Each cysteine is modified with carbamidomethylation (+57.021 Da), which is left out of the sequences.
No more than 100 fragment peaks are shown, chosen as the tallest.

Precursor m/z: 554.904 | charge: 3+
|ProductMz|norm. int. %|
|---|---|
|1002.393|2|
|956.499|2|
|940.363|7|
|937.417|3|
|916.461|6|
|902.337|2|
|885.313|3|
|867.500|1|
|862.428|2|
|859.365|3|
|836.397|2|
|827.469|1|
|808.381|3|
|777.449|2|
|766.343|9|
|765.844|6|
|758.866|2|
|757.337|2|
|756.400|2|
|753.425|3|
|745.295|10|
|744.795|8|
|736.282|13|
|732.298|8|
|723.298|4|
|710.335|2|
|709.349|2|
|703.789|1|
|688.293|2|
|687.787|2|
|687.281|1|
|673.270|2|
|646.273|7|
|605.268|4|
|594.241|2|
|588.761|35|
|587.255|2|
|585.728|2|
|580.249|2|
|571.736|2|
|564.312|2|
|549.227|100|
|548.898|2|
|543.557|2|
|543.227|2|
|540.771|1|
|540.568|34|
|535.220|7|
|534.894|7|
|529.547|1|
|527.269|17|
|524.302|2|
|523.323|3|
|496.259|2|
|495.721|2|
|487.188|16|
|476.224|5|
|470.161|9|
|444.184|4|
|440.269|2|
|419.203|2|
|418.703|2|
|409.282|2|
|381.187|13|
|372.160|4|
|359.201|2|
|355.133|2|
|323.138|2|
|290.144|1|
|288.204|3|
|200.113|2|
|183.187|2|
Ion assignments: 200.113 = b1 | 290.144 = y2 | 355.133 = b3-NH3 | 372.160 = b3 | 381.187 = y5^2 | 470.161 = b4-NH3 | 476.224 = y3 | 487.188 = b4 | 495.721 = y7^2 | 548.898 = precursor-H2O^3 | 549.227 = precursor-NH3^3 | 580.249 = y8-NH3^2 | 585.728 = b9-NH3^2 | 587.255 = y4-H2O | 588.761 = y8^2 | 594.241 = b9^2 | 605.268 = y4 | 646.273 = y9^2 | 673.270 = b5 | 687.281 = b10^2 | 687.787 = b10^2 13C | 688.293 = b10^2 13C2 | 703.789 = y10^2 | 723.298 = y11-H2O^2 | 732.298 = y11^2 | 736.282 = b11-NH3^2 | 744.795 = b11^2 | 745.295 = b11^2 13C | 859.365 = y6-NH3 | 885.313 = b7-NH3 | 902.337 = b7
Proposed peptide: (carb)-RGDDWNDREWDR, 0.99
Backbone bonds with an ion: 10 of 11
Source protein: Serrate RNA effector molecule homolog (SRRT, Q9BXP5)
Protein positions: 34-45
Protein's organism: Homo sapiens
Observed mass: 1661.690 Da

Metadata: Organism of origin: Homo sapiens. Proteins were proteolysed with trypsin. MS/MS fragmentation: HCD.